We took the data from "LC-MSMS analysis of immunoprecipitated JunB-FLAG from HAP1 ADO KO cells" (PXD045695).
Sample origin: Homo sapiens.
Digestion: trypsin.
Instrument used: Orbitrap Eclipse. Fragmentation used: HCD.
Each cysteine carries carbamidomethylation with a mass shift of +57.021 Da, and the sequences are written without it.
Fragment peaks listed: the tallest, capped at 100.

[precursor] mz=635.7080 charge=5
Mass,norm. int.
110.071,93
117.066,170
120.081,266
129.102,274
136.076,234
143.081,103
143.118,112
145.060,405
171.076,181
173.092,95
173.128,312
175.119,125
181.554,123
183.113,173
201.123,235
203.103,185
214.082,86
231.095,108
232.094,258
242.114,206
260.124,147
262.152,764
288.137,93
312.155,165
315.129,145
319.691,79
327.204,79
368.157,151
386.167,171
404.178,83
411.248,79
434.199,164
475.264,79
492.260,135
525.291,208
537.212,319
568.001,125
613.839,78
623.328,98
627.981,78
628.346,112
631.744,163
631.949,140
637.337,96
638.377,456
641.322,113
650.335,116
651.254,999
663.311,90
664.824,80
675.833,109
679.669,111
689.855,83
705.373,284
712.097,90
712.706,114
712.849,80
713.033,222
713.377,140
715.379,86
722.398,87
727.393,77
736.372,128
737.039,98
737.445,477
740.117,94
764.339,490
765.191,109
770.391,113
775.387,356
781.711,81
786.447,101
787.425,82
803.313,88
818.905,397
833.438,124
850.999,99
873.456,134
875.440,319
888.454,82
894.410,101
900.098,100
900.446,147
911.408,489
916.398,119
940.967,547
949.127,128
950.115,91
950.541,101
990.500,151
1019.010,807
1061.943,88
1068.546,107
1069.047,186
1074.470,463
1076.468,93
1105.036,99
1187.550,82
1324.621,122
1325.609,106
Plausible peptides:
1. VTEFGGELHEDGGKLFCTSCNVVLNHVR | probable
Calculated mass: 3173.5023 Da; Precursor error: +0.4 ppm; Bonds covered: 8 of 27; Protein: CGG triplet repeat-binding protein 1 (CGGBP1, Q9UFW8); Protein positions: 27-54; Neutral mass: 3173.504 Da; Order taken from the database: V1-T2, G5-V22, H26-V27
Fragment annotation:
737.45 → y6
638.38 → y5
173.13 → a2
120.08 → imm F
201.12 → b2
525.29 → y4
183.11 → b2-H2O
312.16 → b3-H2O
949.13 → y25^3
175.12 → y1
641.32 → y11-NH3^2
1325.61 → b24^2
900.10 → y24^3
110.07 → imm H
319.69 → y5^2
411.25 → y3